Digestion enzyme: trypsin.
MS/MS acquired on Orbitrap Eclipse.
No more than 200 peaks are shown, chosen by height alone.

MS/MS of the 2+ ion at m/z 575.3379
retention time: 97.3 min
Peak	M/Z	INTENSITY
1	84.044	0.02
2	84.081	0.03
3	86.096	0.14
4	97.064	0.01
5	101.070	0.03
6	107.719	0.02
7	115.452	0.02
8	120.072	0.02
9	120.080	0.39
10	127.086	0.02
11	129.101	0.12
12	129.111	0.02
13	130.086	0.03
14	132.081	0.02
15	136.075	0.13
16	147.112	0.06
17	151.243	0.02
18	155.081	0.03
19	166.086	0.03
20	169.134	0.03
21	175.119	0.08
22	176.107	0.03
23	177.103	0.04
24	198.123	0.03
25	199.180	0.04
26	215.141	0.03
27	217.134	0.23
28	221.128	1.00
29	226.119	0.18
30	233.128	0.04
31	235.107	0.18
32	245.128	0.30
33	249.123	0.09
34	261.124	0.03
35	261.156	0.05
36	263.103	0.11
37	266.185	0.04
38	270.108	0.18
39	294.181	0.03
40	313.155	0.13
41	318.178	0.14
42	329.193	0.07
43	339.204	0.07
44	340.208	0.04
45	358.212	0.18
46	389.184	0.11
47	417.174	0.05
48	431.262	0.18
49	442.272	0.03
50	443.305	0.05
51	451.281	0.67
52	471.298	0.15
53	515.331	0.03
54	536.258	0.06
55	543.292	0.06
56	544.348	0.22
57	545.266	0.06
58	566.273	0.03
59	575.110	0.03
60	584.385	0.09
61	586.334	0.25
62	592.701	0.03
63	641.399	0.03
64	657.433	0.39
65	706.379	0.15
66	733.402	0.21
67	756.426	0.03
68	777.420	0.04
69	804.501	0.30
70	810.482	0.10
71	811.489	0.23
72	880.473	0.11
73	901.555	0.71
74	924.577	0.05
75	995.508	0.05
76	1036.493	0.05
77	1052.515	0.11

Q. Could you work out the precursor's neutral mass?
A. 1148.661 Da = 2 × (m/z − 1.00728).

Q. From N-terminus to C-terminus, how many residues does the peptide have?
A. Its length is 10 residues.

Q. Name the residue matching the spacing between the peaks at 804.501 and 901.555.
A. gap=97.054; residue=proline (P); residue mass=97.053

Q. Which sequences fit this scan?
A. {"TFPFILLGNK": "almost certain, 99%"}

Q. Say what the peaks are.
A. a2 at 221.128 | y8 at 901.555 | y8++ at 451.281 | y6 at 657.433 | imm. F at 120.080 | y7 at 804.501 | internal FP at 245.128 | internal FP-CO at 217.134 | y5 at 544.348 | internal PFI at 358.212 | y4 at 431.262 | internal PFIL at 471.298 | y3 at 318.178 | imm. L/I at 86.096 | y1-H2O at 129.101 | b2 at 249.123 | internal PFILL at 584.385 | y1 at 147.112 | y2 at 261.156 | imm. K-NH3 at 84.081 | y1-NH3 at 130.086

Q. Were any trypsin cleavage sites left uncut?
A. Missed cleavages: none.